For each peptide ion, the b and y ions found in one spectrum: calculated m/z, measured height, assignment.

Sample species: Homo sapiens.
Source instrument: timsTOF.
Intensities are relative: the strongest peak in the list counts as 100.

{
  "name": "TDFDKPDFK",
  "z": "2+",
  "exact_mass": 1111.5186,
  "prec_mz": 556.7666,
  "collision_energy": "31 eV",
  "peaks": {"294.181": [100, "y2"],"364.150": [53, "b3"],"409.208": [59, "y3"],"479.177": [91, "b4"],"506.261": [68, "y4"],"634.356": [89, "y5"],"704.325": [48, "b6"],"749.383": [97, "y6"],"819.352": [20, "b7"],"896.451": [30, "y7"],"966.420": [42, "b8"],"1011.478": [38, "y8"]}
}

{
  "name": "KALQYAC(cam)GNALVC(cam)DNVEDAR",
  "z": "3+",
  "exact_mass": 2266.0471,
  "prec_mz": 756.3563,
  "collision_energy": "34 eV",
  "peaks": {"361.183": [30, "y3"],"489.701": [82, "y8++"],"490.226": [50, "y4"],"503.742": [74, "b9++"],"539.261": [73, "b10++"],"589.294": [50, "y5"],"595.777": [84, "y10++"],"595.803": [87, "b11++"],"604.345": [63, "b5"],"631.296": [58, "y11++"],"645.337": [72, "b12++"],"675.382": [41, "b6"],"688.317": [54, "y12++"],"703.337": [100, "y6"],"818.364": [47, "y7"],"832.362": [23, "y15++"],"835.413": [10, "b7"],"892.435": [29, "b8"],"978.395": [20, "y8"],"1006.477": [31, "b9"],"1077.463": [31, "y9"],"1077.515": [9, "b10"],"1190.599": [52, "b11"]}
}

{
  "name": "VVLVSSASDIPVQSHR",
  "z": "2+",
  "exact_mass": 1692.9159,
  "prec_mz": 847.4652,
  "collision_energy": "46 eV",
  "peaks": {"312.228": [53, "b3"],"399.210": [100, "y3"],"411.297": [10, "b4"],"498.329": [55, "b5"],"527.268": [42, "y4"],"585.361": [58, "b6"],"656.398": [55, "b7"],"723.390": [83, "y6"],"836.474": [65, "y7"],"858.457": [42, "b9"],"951.501": [60, "y8"],"971.541": [41, "b10"],"1038.533": [18, "y9"],"1109.570": [46, "y10"],"1196.602": [50, "y11"],"1283.634": [51, "y12"]}
}

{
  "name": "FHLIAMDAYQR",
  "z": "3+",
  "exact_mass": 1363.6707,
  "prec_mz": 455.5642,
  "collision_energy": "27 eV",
  "peaks": {"285.135": [67, "b2"],"303.178": [60, "y2"],"398.219": [64, "b3"],"450.226": [55, "b8++"],"466.241": [84, "y3"],"484.237": [48, "y8++"],"511.303": [9, "b4"],"537.278": [57, "y4"],"582.340": [100, "b5"],"652.305": [92, "y5"],"713.380": [59, "b6"],"783.345": [26, "y6"],"828.407": [47, "b7"],"854.383": [62, "y7"],"899.444": [44, "b8"]}
}

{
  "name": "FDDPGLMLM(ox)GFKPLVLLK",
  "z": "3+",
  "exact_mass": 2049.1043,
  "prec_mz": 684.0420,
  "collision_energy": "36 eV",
  "peaks": {"260.197": [37, "y2"],"263.103": [25, "b2"],"373.281": [33, "y3"],"378.130": [100, "b3"],"472.349": [54, "y4"],"532.204": [66, "b5"],"581.357": [49, "y10++"],"637.899": [57, "y11++"],"645.288": [29, "b6"],"682.486": [99, "y6"],"703.419": [27, "y12++"],"759.961": [50, "y13++"],"776.328": [47, "b7"],"788.472": [27, "y14++"],"810.581": [33, "y7"],"836.998": [56, "y15++"],"889.412": [7, "b8"],"894.512": [28, "y16++"],"952.025": [48, "y17++"],"952.507": [48, "b17++"],"1014.671": [17, "y9"],"1161.706": [5, "y10"],"1274.791": [36, "y11"]}
}

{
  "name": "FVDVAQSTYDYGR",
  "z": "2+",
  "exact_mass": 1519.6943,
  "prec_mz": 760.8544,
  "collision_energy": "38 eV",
  "peaks": {"362.171": [52, "b3"],"395.204": [40, "y3"],"461.239": [34, "b4"],"532.277": [55, "b5"],"660.335": [32, "b6"],"673.294": [54, "y5"],"774.342": [41, "y6"],"848.415": [46, "b8"],"861.374": [56, "y7"],"989.432": [21, "y8"],"1060.469": [100, "y9"],"1159.538": [47, "y10"],"1274.565": [54, "y11"]}
}

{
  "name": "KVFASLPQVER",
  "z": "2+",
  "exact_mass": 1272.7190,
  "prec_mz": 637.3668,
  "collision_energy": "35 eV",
  "peaks": {"375.239": [31, "b3"],"403.230": [43, "y3"],"446.276": [33, "b4"],"531.289": [65, "y4"],"533.308": [33, "b5"],"628.341": [55, "y5"],"646.392": [34, "b6"],"741.425": [50, "y6"],"828.457": [29, "y7"],"871.504": [25, "b8"],"899.495": [52, "y8"],"1046.563": [100, "y9"],"1145.631": [15, "y10"]}
}

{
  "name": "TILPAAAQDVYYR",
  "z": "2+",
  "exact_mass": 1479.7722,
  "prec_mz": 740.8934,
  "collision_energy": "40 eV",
  "peaks": {"338.182": [43, "y2"],"425.276": [87, "b4"],"496.313": [19, "b5"],"501.246": [80, "y3"],"600.314": [76, "y4"],"638.387": [66, "b7"],"715.341": [38, "y5"],"843.400": [43, "y6"],"914.437": [70, "y7"],"985.474": [40, "y8"],"1056.511": [100, "y9"],"1153.564": [97, "y10"],"1266.648": [60, "y11"]}
}

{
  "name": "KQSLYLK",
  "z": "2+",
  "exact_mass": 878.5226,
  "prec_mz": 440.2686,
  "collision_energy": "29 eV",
  "peaks": {"257.161": [25, "b2"],"260.197": [37, "y2"],"344.193": [61, "b3"],"423.260": [100, "y3"],"457.277": [52, "b4"],"536.344": [42, "y4"],"620.340": [61, "b5"],"623.376": [57, "y5"],"733.424": [50, "b6"],"751.435": [33, "y6"]}
}

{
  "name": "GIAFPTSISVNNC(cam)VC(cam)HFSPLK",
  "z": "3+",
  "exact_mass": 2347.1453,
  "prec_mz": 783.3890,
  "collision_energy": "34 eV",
  "peaks": {"242.150": [15, "b3"],"260.197": [22, "y2"],"357.250": [40, "y3"],"389.218": [25, "b4"],"444.282": [17, "y4"],"591.350": [16, "y5"],"631.294": [23, "y10++"],"674.351": [14, "b7"],"688.316": [21, "y11++"],"728.409": [21, "y6"],"781.366": [23, "y13++"],"787.435": [17, "b8"],"837.908": [24, "y14++"],"881.424": [15, "y15++"],"888.440": [26, "y7"],"931.948": [17, "y16++"],"980.474": [100, "y17++"],"987.508": [10, "y8"],"1054.009": [29, "y18++"],"1089.527": [24, "y19++"],"1261.582": [19, "y10"],"1375.625": [19, "y11"],"1474.693": [13, "y12"]}
}

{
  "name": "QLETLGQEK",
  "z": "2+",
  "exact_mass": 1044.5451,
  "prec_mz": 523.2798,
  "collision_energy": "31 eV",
  "peaks": {"242.150": [21, "b2"],"276.155": [33, "y2"],"371.193": [20, "b3"],"404.214": [11, "y3"],"461.235": [75, "y4"],"472.240": [30, "b4"],"574.320": [38, "y5"],"675.367": [43, "y6"],"770.404": [14, "b7"],"804.410": [100, "y7"],"917.494": [13, "y8"]}
}

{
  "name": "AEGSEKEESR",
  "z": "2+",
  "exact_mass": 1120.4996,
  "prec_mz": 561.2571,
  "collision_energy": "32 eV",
  "peaks": {"258.108": [92, "b3"],"391.194": [45, "y3"],"520.236": [53, "y4"],"648.331": [100, "y5"],"777.374": [52, "y6"],"864.406": [50, "y7"],"921.427": [88, "y8"]}
}

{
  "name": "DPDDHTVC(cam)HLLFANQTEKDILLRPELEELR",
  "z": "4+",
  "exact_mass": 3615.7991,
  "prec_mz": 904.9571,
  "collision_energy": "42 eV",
  "peaks": {"288.203": [47, "y2"],"417.246": [100, "y3"],"539.206": [70, "b9++"],"595.748": [61, "b10++"],"652.290": [76, "b11++"],"681.247": [51, "b6"],"690.914": [66, "y11++"],"725.825": [48, "b12++"],"780.316": [51, "b7"],"812.475": [45, "y13++"],"818.365": [8, "b14++"],"876.996": [54, "y14++"],"882.394": [34, "b15++"],"885.468": [51, "y7"],"927.520": [29, "y15++"],"940.346": [16, "b8"],"991.549": [48, "y16++"],"1048.571": [55, "y17++"],"1077.405": [14, "b9"],"1084.089": [32, "y18++"],"1157.624": [44, "y19++"],"1190.490": [9, "b10"],"1214.166": [80, "y20++"]}
}